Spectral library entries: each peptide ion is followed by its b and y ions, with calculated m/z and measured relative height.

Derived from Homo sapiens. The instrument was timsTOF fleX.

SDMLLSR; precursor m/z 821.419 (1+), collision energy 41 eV
m/z = 375.235; relInt = 59; annotation = y3,
m/z = 447.191; relInt = 93; annotation = b4,
m/z = 488.319; relInt = 14; annotation = y4,
m/z = 619.360; relInt = 100; annotation = y5,
m/z = 647.307; relInt = 53; annotation = b6

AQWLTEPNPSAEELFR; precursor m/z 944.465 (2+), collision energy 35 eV
m/z = 322.187; relInt = 37; annotation = y2,
m/z = 386.182; relInt = 81; annotation = b3,
m/z = 499.266; relInt = 100; annotation = b4,
m/z = 564.314; relInt = 31; annotation = y4,
m/z = 600.314; relInt = 57; annotation = b5,
m/z = 729.357; relInt = 66; annotation = b6,
m/z = 764.394; relInt = 30; annotation = y6,
m/z = 826.409; relInt = 32; annotation = b7,
m/z = 940.452; relInt = 84; annotation = b8,
m/z = 948.479; relInt = 34; annotation = y8,
m/z = 1062.521; relInt = 27; annotation = y9,
m/z = 1159.574; relInt = 47; annotation = y10,
m/z = 1195.574; relInt = 42; annotation = b11,
m/z = 1288.617; relInt = 42; annotation = y11,
m/z = 1389.664; relInt = 8; annotation = y12,
m/z = 1502.749; relInt = 36; annotation = y13

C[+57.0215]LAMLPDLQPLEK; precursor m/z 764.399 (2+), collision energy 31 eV
m/z = 274.122; relInt = 46; annotation = b2,
m/z = 345.159; relInt = 72; annotation = b3,
m/z = 476.200; relInt = 44; annotation = b4,
m/z = 486.292; relInt = 42; annotation = y4,
m/z = 589.284; relInt = 61; annotation = b5,
m/z = 914.447; relInt = 100; annotation = b8,
m/z = 939.515; relInt = 58; annotation = y8,
m/z = 1052.599; relInt = 99; annotation = y9

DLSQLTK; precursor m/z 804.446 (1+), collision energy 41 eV
m/z = 316.150; relInt = 49; annotation = b3,
m/z = 444.209; relInt = 68; annotation = b4,
m/z = 489.303; relInt = 43; annotation = y4,
m/z = 557.293; relInt = 100; annotation = b5,
m/z = 576.335; relInt = 53; annotation = y5,
m/z = 658.341; relInt = 52; annotation = b6,
m/z = 689.419; relInt = 26; annotation = y6

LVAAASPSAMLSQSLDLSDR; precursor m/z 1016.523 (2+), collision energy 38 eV
m/z = 377.178; relInt = 64; annotation = y3,
m/z = 490.262; relInt = 79; annotation = y4,
m/z = 513.303; relInt = 49; annotation = b6,
m/z = 610.356; relInt = 41; annotation = b7,
m/z = 768.425; relInt = 73; annotation = b9,
m/z = 805.405; relInt = 100; annotation = y7,
m/z = 899.466; relInt = 50; annotation = b10,
m/z = 933.464; relInt = 56; annotation = y8,
m/z = 1020.496; relInt = 55; annotation = y9,
m/z = 1314.672; relInt = 96; annotation = b14

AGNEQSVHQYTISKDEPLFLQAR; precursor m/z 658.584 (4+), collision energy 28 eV
m/z = 243.109; relInt = 62; annotation = b3,
m/z = 372.151; relInt = 86; annotation = b4,
m/z = 374.215; relInt = 100; annotation = y3,
m/z = 422.756; relInt = 66; annotation = y7++,
m/z = 487.299; relInt = 58; annotation = y4,
m/z = 500.210; relInt = 63; annotation = b5,
m/z = 608.273; relInt = 8; annotation = b11++,
m/z = 608.838; relInt = 83; annotation = y10++,
m/z = 634.367; relInt = 69; annotation = y5,
m/z = 652.354; relInt = 89; annotation = y11++,
m/z = 708.896; relInt = 57; annotation = y12++,
m/z = 747.451; relInt = 48; annotation = y6,
m/z = 840.951; relInt = 83; annotation = y14++,
m/z = 844.504; relInt = 35; annotation = y7,
m/z = 951.428; relInt = 33; annotation = b9,
m/z = 999.482; relInt = 9; annotation = b18++,
m/z = 1088.573; relInt = 41; annotation = y9,
m/z = 1129.558; relInt = 86; annotation = b20++

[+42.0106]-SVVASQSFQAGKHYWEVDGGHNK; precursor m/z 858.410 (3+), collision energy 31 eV
m/z = 229.118; relInt = 49; annotation = b2,
m/z = 399.224; relInt = 57; annotation = b4,
m/z = 726.353; relInt = 66; annotation = y7,
m/z = 799.379; relInt = 6; annotation = y14++,
m/z = 924.439; relInt = 52; annotation = b16++,
m/z = 1088.004; relInt = 100; annotation = y19++,
m/z = 1088.508; relInt = 84; annotation = b20++,
m/z = 1173.057; relInt = 17; annotation = y21++

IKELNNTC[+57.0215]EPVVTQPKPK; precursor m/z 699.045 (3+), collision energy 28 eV
m/z = 242.186; relInt = 36; annotation = b2,
m/z = 371.229; relInt = 57; annotation = b3,
m/z = 399.248; relInt = 62; annotation = y7++,
m/z = 469.313; relInt = 18; annotation = y4,
m/z = 484.313; relInt = 75; annotation = b4,
m/z = 497.308; relInt = 54; annotation = y9++,
m/z = 551.763; relInt = 58; annotation = b9++,
m/z = 597.372; relInt = 37; annotation = y5,
m/z = 600.290; relInt = 67; annotation = b10++,
m/z = 649.824; relInt = 48; annotation = b11++,
m/z = 692.369; relInt = 67; annotation = y12++,
m/z = 698.420; relInt = 73; annotation = y6,
m/z = 699.358; relInt = 20; annotation = b12++,
m/z = 712.399; relInt = 33; annotation = b6,
m/z = 749.882; relInt = 52; annotation = b13++,
m/z = 797.488; relInt = 100; annotation = y7,
m/z = 806.412; relInt = 16; annotation = y14++,
m/z = 813.446; relInt = 30; annotation = b7,
m/z = 896.556; relInt = 26; annotation = y8,
m/z = 927.475; relInt = 80; annotation = y16++,
m/z = 973.477; relInt = 48; annotation = b8,
m/z = 991.522; relInt = 42; annotation = y17++,
m/z = 993.609; relInt = 29; annotation = y9,
m/z = 1102.520; relInt = 52; annotation = b9,
m/z = 1122.652; relInt = 38; annotation = y10,
m/z = 1298.641; relInt = 46; annotation = b11

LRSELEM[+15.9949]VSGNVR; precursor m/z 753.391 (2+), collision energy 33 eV
m/z = 274.187; relInt = 100; annotation = y2,
m/z = 486.267; relInt = 59; annotation = b4,
m/z = 532.284; relInt = 46; annotation = y5,
m/z = 778.388; relInt = 84; annotation = y7,
m/z = 1020.514; relInt = 46; annotation = y9,
m/z = 1232.594; relInt = 58; annotation = b11

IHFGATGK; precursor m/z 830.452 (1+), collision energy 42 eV
m/z = 251.150; relInt = 48; annotation = b2,
m/z = 305.182; relInt = 26; annotation = y3,
m/z = 398.219; relInt = 15; annotation = b3,
m/z = 433.241; relInt = 92; annotation = y5,
m/z = 455.240; relInt = 49; annotation = b4,
m/z = 526.277; relInt = 100; annotation = b5,
m/z = 580.309; relInt = 76; annotation = y6,
m/z = 627.325; relInt = 57; annotation = b6,
m/z = 684.346; relInt = 32; annotation = b7,
m/z = 717.368; relInt = 68; annotation = y7

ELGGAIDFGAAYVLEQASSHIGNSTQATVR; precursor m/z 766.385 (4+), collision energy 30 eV
m/z = 428.214; relInt = 46; annotation = b5,
m/z = 467.241; relInt = 66; annotation = y9++,
m/z = 541.298; relInt = 45; annotation = b6,
m/z = 574.331; relInt = 59; annotation = y5,
m/z = 592.313; relInt = 64; annotation = y11++,
m/z = 635.829; relInt = 37; annotation = y12++,
m/z = 675.378; relInt = 37; annotation = y6,
m/z = 679.345; relInt = 64; annotation = y13++,
m/z = 714.863; relInt = 100; annotation = y14++,
m/z = 762.410; relInt = 71; annotation = y7,
m/z = 778.892; relInt = 54; annotation = y15++,
m/z = 803.393; relInt = 55; annotation = b8,
m/z = 843.414; relInt = 69; annotation = y16++,
m/z = 860.415; relInt = 46; annotation = b9,
m/z = 876.453; relInt = 35; annotation = y8,
m/z = 899.956; relInt = 62; annotation = y17++,
m/z = 931.452; relInt = 30; annotation = b10,
m/z = 933.475; relInt = 32; annotation = y9,
m/z = 949.490; relInt = 57; annotation = y18++,
m/z = 1002.489; relInt = 31; annotation = b11,
m/z = 1031.022; relInt = 39; annotation = y19++,
m/z = 1046.559; relInt = 52; annotation = y10,
m/z = 1066.540; relInt = 47; annotation = y20++,
m/z = 1094.039; relInt = 18; annotation = b22++,
m/z = 1130.569; relInt = 15; annotation = y22++,
m/z = 1165.552; relInt = 39; annotation = b12,
m/z = 1264.621; relInt = 31; annotation = b13